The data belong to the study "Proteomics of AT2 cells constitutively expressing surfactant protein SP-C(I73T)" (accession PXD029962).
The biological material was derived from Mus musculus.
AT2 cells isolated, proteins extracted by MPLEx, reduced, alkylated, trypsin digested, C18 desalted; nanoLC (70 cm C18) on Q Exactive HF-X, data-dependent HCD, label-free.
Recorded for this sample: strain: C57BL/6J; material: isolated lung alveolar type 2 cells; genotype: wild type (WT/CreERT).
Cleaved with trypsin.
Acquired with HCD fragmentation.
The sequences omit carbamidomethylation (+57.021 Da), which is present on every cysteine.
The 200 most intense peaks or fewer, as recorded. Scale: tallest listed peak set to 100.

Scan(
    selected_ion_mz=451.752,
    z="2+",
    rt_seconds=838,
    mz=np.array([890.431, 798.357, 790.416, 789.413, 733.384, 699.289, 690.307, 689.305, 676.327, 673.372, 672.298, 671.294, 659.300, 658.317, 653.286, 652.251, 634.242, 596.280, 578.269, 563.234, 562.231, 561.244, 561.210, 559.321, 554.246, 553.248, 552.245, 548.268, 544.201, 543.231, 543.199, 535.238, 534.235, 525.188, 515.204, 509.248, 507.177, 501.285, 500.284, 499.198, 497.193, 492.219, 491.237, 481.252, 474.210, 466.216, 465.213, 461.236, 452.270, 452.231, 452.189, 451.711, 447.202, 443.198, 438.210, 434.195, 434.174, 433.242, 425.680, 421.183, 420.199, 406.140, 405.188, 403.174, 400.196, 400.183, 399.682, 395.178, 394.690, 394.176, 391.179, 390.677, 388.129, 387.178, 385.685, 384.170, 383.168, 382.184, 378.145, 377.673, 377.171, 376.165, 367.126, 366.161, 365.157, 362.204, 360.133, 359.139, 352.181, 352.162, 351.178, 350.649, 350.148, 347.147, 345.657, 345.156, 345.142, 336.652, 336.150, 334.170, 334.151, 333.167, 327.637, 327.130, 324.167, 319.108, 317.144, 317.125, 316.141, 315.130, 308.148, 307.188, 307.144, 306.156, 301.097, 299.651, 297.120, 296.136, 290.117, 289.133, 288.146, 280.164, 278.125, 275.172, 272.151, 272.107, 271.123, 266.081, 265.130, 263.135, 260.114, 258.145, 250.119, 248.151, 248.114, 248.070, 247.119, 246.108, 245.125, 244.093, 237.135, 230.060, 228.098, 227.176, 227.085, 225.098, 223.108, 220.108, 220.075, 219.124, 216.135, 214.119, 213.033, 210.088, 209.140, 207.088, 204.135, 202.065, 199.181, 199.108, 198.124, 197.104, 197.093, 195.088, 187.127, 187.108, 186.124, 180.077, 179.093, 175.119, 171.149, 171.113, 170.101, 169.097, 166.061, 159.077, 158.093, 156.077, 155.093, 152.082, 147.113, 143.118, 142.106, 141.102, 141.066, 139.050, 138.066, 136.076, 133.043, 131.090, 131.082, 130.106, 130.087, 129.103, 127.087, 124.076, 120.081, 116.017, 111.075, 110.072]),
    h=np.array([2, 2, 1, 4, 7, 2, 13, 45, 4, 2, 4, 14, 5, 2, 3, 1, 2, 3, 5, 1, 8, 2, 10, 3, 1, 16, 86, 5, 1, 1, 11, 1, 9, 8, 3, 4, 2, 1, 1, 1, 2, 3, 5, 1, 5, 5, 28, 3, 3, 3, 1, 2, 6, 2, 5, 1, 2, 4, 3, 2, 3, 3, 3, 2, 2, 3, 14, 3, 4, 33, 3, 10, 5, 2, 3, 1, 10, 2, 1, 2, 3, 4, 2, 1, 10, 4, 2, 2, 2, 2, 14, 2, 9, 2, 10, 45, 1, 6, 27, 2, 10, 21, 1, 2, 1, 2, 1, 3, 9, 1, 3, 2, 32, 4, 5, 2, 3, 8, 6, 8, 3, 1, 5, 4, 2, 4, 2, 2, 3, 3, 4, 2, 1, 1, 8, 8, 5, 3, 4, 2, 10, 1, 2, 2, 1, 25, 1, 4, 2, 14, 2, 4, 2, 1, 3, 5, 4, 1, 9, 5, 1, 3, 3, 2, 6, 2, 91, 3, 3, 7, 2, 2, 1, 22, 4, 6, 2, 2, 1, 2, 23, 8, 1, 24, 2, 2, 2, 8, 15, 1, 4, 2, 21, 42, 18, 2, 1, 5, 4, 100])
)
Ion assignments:
129.103 y1-H2O
130.087 y1-NH3
130.106 y1-H2O isotope
131.090 y1-NH3 isotope
147.113 y1
186.124 y2-H2O
187.108 y2-NH3
187.127 y2-H2O isotope
199.181 a2
204.135 y2
227.176 b2
258.145 y3-NH3
275.172 y3
362.204 y4
433.242 y5
548.268 y6
658.317 y7-H2O
659.300 y7-NH3
676.327 y7
789.413 y8
790.416 y8 isotope
Interpretation: ILQDASAGK
Certainty: high, 90%
Molecular formula: C38H67N11O14
Calculated mass: 901.4869 Da
Explained intensity: 17%
Bonds covered: 8 of 8
Protein's organism: Mus musculus
Neutral mass: 901.489 Da
Residues the ladder does not order: none